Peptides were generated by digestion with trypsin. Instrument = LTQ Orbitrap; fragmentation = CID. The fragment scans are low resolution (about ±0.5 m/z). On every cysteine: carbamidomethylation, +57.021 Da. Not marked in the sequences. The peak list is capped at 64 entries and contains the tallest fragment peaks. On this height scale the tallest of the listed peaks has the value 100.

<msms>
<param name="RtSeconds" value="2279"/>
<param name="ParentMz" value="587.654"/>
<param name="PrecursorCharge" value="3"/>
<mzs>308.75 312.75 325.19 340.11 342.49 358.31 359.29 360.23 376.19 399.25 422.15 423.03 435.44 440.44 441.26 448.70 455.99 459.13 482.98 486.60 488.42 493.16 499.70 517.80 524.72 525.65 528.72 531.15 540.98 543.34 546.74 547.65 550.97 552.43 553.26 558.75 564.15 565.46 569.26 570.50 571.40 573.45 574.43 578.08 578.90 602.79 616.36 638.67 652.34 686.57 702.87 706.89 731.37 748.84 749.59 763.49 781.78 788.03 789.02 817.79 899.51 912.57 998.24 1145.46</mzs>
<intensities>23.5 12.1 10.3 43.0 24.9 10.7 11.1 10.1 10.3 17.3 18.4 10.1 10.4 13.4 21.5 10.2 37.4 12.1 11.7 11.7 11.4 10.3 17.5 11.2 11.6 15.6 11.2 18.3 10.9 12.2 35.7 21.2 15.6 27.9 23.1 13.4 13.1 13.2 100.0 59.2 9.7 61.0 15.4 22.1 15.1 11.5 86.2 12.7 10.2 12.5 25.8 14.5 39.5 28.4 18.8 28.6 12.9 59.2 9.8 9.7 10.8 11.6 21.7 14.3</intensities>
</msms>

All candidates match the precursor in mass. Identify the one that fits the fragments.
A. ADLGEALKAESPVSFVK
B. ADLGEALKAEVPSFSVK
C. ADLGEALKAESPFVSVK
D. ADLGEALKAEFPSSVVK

Answer D: ADLGEALKAEFPSSVVK. Matched fragment ions of the b and y series: 14 for A, 12 for B, 14 for C and 16 for D.

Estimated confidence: 99%
Explained peaks:
mz,ion
435.44,b9 2+
499.70,b10 2+
546.74,y10 2+
573.45,b11 2+
602.79,y11 2+
616.36,y6
638.67,y12 2+
652.34,b7-H2O
702.87,y13 2+
731.37,y14 2+
763.49,y7
788.03,y15 2+
1145.46,b11